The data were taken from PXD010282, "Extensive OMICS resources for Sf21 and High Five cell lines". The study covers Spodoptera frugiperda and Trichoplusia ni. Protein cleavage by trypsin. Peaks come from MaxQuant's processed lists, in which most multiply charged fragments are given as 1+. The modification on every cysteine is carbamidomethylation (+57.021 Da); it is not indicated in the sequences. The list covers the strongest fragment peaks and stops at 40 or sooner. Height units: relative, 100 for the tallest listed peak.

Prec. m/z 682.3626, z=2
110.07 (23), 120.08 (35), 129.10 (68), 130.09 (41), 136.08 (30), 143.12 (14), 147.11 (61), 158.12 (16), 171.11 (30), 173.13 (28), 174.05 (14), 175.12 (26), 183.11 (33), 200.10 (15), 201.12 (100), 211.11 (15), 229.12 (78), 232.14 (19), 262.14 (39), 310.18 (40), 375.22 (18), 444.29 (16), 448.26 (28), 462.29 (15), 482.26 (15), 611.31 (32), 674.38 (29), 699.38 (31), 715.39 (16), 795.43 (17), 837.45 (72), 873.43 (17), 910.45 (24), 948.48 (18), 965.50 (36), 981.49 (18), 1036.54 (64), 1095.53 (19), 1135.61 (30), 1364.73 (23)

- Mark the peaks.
  a2 = 201.12, b2 = 229.12, y7 = 837.45, y9 = 1036.54, b3-H2O = 310.18, y8 = 965.50, immonium Y = 136.08, y10 = 1135.61, internal VA = 171.11, y6 = 674.38, y1 = 175.12, y2 = 232.14, y8-NH3 = 948.48, y4 = 444.29, internal AQ = 200.10, b2-H2O = 211.11, internal VA-CO = 143.12

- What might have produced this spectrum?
  1) EVVAQYTELVGR - very strong

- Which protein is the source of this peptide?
  Uncharacterized protein LOC118272939 (LOC118272939, A0A9R0ESX2, Spodoptera frugiperda), residues 522 to 533 (other genes whose proteins hold it: 1).